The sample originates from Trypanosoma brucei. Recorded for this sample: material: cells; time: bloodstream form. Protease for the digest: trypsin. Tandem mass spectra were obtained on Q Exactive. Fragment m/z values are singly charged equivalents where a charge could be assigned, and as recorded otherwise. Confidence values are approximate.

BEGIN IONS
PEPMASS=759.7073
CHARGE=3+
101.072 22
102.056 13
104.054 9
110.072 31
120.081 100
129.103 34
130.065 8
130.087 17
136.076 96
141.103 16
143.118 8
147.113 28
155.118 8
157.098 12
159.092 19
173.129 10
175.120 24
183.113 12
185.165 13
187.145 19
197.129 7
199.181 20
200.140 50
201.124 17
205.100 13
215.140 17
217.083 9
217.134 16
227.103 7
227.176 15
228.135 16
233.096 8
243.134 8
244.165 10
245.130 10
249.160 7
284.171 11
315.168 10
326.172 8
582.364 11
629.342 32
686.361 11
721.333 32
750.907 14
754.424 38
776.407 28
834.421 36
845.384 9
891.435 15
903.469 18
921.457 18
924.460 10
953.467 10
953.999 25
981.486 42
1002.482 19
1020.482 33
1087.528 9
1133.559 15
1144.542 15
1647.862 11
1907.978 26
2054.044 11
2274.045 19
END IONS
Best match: KFM(+57.02)QEIFYIEDFPTFHK
Assignment confidence: 0.35
Other candidates: K(+57.02)FMQEIFYIEDFPTFHK, probability 0.20; KFMQE(+57.02)IFYIEDFPTFHK, probability 0.15; something else, probability 0.30
Localization is not certain.
Matched peaks, assuming the first: {"101.072": "imm Q", "102.056": "imm E", "104.054": "imm M", "110.072": "imm H", "120.081": "imm F", "129.103": "y1-H2O", "130.087": "y1-NH3", "136.076": "imm Y", "147.113": "y1", "215.140": "int. EI-CO", "217.134": "int. FP-CO", "243.134": "int. EI", "245.130": "int. FP", "284.171": "y2", "315.168": "y5++", "629.342": "y5", "721.333": "b5", "776.407": "y6", "834.421": "b6", "891.435": "y7", "981.486": "b7", "1002.482": "y8-H2O", "1020.482": "y8", "1133.559": "y9", "1144.542": "b8"}